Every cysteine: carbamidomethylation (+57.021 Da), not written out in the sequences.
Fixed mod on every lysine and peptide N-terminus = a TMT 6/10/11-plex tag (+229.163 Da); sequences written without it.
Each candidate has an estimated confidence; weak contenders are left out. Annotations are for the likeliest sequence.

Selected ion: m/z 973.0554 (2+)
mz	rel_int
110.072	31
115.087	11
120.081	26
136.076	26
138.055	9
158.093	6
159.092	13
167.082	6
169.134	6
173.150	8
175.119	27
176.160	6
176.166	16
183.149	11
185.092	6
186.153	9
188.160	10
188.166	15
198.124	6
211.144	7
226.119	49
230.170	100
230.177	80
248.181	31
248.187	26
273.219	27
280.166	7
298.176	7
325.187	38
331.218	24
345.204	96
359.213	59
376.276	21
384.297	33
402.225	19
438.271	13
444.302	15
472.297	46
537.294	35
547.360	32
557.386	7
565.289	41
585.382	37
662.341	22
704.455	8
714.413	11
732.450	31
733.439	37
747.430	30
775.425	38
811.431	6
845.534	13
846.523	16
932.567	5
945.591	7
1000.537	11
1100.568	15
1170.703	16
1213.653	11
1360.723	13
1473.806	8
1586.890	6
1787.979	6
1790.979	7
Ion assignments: F immonium = 120.081; y1-NH3 = 158.093; y1 = 175.119; tag ion = 230.170; int. PSL-H2O = 280.166; int. PSL = 298.176; a1 = 331.218; b1 = 359.213; a2 = 444.302; b2 = 472.297; a3 = 557.386; b3 = 585.382; a4 = 704.455; y6 = 714.413; b4 = 732.450; y7-NH3 = 811.431; b5 = 845.534; b6 = 932.567; y10 = 1100.568; y11 = 1213.653; y12 = 1360.723; y13 = 1473.806; y14 = 1586.890
Top candidate: ELLFLSNANPSLLER
Conf.: 0.99
Molecular formula: C85[13C]4H146N21[15N]O26
Monoisotopic mass: 1944.0883 Da
Protein: Small ribosomal subunit protein mS29 (DAP3, P51398)
Precursor neutral mass: 1944.096 Da
Order not shown by the fragments: N7-N9, P10-E14

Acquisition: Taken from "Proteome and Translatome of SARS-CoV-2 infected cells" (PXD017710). In terms of species, the sample is from Homo sapiens. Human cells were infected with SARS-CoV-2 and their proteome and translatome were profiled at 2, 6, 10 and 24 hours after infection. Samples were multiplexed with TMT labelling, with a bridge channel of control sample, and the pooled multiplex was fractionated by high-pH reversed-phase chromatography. The sample: run type: fraction series; material: cells; fraction: 6. The proteins were cleaved with trypsin. Instrument: Q Exactive HF, HCD.